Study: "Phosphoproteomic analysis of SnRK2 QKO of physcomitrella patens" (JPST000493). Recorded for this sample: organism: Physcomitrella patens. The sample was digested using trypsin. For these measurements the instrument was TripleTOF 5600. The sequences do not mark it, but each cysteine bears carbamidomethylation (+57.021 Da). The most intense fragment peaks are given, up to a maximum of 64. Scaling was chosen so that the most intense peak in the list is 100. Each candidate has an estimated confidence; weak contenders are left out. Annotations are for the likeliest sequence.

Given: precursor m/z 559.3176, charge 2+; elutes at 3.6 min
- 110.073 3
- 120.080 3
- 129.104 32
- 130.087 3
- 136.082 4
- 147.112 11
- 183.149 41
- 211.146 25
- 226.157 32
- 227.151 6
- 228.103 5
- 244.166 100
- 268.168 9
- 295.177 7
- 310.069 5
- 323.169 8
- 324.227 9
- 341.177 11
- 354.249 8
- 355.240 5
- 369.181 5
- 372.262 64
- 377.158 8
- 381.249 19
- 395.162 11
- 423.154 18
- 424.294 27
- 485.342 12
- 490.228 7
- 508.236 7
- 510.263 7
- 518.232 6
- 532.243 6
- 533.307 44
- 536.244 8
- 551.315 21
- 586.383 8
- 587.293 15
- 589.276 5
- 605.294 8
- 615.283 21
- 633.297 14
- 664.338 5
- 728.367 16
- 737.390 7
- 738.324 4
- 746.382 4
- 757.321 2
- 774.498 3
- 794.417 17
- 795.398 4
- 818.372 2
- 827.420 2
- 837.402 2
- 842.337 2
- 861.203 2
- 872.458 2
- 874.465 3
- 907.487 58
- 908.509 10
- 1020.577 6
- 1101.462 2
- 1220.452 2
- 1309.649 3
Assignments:
m/z 130.087: y1-17
m/z 147.112: y1
m/z 183.149: a2
m/z 211.146: b2
m/z 244.166: y2
m/z 423.154: STSM[+15.9949] internal
m/z 485.342: y4
m/z 605.294: a6
m/z 615.283: b6-18
m/z 633.297: b6
m/z 874.465: b8
m/z 907.487: y8
Call: IPSTSM[+15.9949]KLPK, uncertain; alternatively IPSTSM[+15.9949]LKPK, outside chance; alternatively RVFDDLKPK, outside chance
Observed mass: 1116.621 Da